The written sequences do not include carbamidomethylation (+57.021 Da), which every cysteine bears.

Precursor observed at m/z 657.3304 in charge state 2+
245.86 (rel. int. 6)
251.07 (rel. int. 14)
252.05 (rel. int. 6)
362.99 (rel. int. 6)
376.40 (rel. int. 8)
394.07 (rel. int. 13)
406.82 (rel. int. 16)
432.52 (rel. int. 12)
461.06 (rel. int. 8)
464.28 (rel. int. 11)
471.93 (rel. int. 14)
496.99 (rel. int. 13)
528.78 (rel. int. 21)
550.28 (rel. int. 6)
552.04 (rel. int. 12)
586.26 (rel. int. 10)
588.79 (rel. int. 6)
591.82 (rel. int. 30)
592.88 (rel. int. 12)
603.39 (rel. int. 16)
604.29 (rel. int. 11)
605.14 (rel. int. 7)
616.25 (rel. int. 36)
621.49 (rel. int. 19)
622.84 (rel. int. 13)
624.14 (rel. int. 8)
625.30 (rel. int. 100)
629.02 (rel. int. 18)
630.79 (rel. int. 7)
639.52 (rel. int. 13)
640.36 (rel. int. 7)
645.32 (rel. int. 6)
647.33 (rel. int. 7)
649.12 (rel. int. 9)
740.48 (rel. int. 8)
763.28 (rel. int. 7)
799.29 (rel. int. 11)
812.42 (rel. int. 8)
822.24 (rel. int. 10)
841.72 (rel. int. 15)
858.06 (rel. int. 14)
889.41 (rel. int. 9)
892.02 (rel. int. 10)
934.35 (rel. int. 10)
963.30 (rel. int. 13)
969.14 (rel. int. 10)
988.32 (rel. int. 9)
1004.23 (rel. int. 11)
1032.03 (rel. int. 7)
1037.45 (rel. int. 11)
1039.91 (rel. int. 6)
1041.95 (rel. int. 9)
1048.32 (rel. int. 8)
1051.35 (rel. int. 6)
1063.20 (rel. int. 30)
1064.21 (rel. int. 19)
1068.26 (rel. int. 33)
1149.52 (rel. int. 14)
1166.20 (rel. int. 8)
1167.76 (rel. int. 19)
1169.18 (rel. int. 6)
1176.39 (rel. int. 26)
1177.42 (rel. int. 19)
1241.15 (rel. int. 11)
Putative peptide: HLEENM[Oxidation]QAVVK, 99%
Explained intensity: 21%
Bond coverage: 5 of 10
Observed mass: 1312.646 Da
Residues the ladder does not order: E4-A8, V10-K11
Fragment annotation: y2 at 245.86, y8 at 934.35, y9 at 1063.20, y10 at 1176.39, y10(2+) at 588.79, b2 at 251.07, b8 at 969.14, b9 at 1068.26, b3-NH3 at 362.99, b9-NH3 at 1051.35, y9+i at 1064.21, y10+i at 1177.42

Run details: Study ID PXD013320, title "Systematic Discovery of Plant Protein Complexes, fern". Source species: Ceratopteris richardii. Native protein complexes of fern (Ceratopteris richardii) frond extract were separated by size exclusion chromatography to profile co-fractionating proteins. Runs are consecutive fractions of a single separation, with no treatment comparison. Sample details: run type: fraction series; material: frond extract; extract: native extract, size exclusion chromatography. enzyme=trypsin. The spectra were recorded on Orbitrap Fusion. MS2 resolution: low (0.5 m/z tolerance).